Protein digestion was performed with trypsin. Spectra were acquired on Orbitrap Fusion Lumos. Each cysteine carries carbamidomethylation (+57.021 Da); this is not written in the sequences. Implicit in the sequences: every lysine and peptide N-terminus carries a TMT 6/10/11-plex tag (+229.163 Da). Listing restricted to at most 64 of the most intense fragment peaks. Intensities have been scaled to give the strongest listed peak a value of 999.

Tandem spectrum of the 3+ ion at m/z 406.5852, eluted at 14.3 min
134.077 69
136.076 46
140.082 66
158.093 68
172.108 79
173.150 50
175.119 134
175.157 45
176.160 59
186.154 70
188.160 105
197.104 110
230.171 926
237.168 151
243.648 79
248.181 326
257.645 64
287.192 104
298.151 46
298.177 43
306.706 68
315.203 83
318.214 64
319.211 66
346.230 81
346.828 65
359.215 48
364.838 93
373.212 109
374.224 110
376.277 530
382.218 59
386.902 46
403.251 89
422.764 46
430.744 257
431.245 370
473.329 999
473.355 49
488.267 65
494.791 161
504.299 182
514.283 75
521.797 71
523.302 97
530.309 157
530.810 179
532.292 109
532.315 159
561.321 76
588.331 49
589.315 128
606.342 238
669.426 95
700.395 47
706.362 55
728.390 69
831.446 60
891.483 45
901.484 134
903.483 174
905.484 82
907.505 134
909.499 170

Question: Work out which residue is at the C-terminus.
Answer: Lysine, i.e. K.

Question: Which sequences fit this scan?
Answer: GSGTGRPK
ID confidence: near certain
Close rivals: none in contention

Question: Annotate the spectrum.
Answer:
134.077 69 none
136.076 46 none
140.082 66 none
158.093 68 none
172.108 79 none
173.150 50 none
175.119 134 none
175.157 45 none
176.160 59 none
186.154 70 none
188.160 105 none
197.104 110 none
230.171 926 cleaved tag
237.168 151 y2 2+
243.648 79 none
248.181 326 none
257.645 64 none
287.192 104 b1
298.151 46 none
298.177 43 none
306.706 68 y3-NH3 2+
315.203 83 none
318.214 64 none
319.211 66 none
346.230 81 a2
346.828 65 none
359.215 48 none
364.838 93 none
373.212 109 b6 2+
374.224 110 b2
376.277 530 y1
382.218 59 none
386.902 46 none
403.251 89 a3
422.764 46 y6 2+
430.744 257 none
431.245 370 b3
473.329 999 y2
473.355 49 none
488.267 65 none
494.791 161 none
504.299 182 a4
514.283 75 b4-H2O
521.797 71 none
523.302 97 none
530.309 157 none
530.810 179 none
532.292 109 b4
532.315 159 none
561.321 76 a5
588.331 49 none
589.315 128 b5
606.342 238 none
669.426 95 y4-NH3
700.395 47 none
706.362 55 none
728.390 69 b6-NH3
831.446 60 none
891.483 45 none
901.484 134 none
903.483 174 none
905.484 82 none
907.505 134 none
909.499 170 none

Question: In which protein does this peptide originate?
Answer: Methyl-CpG-binding protein 2 (Mecp2, Q9Z2D6), residues 193 to 200.

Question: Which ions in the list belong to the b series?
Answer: b1, b2, b3, b4, b5 and b6.

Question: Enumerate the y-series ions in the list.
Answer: y1, y2 and y6.

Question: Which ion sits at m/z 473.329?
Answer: m/z 473.329 is assigned as y2, that is, the last 2 residues (PK), charge 1+.